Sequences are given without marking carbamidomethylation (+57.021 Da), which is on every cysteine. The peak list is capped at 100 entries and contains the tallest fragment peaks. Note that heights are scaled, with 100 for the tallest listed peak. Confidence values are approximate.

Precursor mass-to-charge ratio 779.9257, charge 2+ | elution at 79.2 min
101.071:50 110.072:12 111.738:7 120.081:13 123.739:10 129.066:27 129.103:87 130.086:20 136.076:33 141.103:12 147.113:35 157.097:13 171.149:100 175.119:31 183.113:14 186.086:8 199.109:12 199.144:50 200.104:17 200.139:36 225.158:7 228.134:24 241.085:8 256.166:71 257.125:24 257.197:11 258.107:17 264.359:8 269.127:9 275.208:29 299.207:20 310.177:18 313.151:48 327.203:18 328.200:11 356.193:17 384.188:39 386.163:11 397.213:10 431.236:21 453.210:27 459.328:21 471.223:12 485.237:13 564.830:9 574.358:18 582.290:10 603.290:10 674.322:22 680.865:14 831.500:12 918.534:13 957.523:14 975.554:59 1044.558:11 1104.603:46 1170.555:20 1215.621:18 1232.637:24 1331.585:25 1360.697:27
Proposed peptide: VVGAQEGSSAVDAIKK - 0.99
PTMs: none
Precursor mass error: +0.4 ppm
Intensity explained: 62%
Backbone bonds with an ion: 11 of 15
Source protein: ABC transporter, phosphonate, periplasmic substrate-binding protein (L490_2609, A0ABR4RD72)
Residues: 144-159
Taxon: Bordetella bronchiseptica
Precursor neutral mass: 1557.837 Da
Order not shown by the fragments: S9-V11, A13-I14
Ions assigned: 101.071 (Imm-Q), 129.066 (internal GA), 129.103 (y1-H2O), 130.086 (y1-NH3), 147.113 (y1), 157.097 (internal VG), 171.149 (a2), 199.144 (b2), 200.104 (internal AQ), 228.134 (internal VGA), 256.166 (b3), 257.125 (internal GAQ), 257.197 (y2-H2O), 258.107 (internal QE), 275.208 (y2), 299.207 (a4), 327.203 (b4), 356.193 (internal VGAQ), 459.328 (y4), 574.358 (y5), 680.865 (y14++), 831.500 (y8), 918.534 (y9), 957.523 (y10-H2O), 975.554 (y10), 1104.603 (y11), 1215.621 (y12-NH3), 1232.637 (y12), 1360.697 (y14)

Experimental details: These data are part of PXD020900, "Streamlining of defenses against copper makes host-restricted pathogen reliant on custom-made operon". Taxon: Bordetella bronchiseptica. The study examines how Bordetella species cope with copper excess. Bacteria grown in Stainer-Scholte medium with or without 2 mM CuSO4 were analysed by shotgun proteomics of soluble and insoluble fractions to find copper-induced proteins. Conditions of this sample: material: cells; medium: Stainer-Scholte medium. The protease here was trypsin. MS instrument: Q Exactive.